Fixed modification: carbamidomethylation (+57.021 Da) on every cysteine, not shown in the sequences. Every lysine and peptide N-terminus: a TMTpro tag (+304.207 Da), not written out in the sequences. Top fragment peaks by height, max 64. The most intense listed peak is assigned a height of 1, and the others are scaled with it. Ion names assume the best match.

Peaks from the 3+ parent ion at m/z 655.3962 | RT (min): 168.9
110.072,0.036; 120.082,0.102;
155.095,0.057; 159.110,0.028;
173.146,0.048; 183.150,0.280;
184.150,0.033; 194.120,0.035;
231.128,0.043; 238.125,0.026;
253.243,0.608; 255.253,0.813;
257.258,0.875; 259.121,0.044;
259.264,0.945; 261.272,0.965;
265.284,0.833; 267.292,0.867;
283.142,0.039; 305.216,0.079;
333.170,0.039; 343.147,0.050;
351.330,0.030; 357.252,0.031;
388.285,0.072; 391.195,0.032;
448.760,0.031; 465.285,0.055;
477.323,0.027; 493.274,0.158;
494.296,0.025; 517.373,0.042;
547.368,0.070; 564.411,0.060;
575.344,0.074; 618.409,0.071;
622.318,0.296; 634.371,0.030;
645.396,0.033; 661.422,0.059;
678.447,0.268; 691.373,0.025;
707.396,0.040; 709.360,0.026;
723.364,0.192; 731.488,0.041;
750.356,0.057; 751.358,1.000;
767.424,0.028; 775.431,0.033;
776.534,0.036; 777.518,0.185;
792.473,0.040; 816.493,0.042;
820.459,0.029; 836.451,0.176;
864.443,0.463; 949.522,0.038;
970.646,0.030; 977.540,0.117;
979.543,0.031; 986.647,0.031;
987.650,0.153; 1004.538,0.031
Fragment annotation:
564.41 y2 +KL
678.45 y3 +N
777.52 y4 +V
987.65 y6 +PL
493.27 b2 +GM
622.32 b3 +E
751.36 b4 +E
864.44 b5 +L
977.54 b6 +I
547.37 y2-NH3
661.42 y3-NH3
465.29 a2
723.36 a4
836.45 a5
305.22 cleaved tag
Sequences that fit:
#1 GMEELIPLVNKL (99%)
Modifications: only the fixed ones | Molecular formula: C77[13C]14H156N16[15N]4O24S | Monoisotopic mass: 1963.1673 Da | Precursor mass error: -0.3 ppm | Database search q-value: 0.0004 | Source protein: Dynamin-2 (Dnm2, A0A8C2M6W4) | Species: Cricetulus griseus | Observed mass: 1963.167 Da | Termini: one end was not made by the enzyme | Stretches of unproven order: G1-M2, P7-L8, K11-L12

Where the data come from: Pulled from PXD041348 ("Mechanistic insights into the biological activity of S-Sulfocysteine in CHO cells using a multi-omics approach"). Species: Cricetulus griseus. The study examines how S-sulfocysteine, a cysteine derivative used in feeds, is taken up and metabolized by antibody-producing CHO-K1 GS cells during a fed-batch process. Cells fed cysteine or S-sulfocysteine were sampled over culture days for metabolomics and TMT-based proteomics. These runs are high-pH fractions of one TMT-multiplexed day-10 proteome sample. Digestion of the proteins employed trypsin. The mass spectrometer was timsTOF Pro.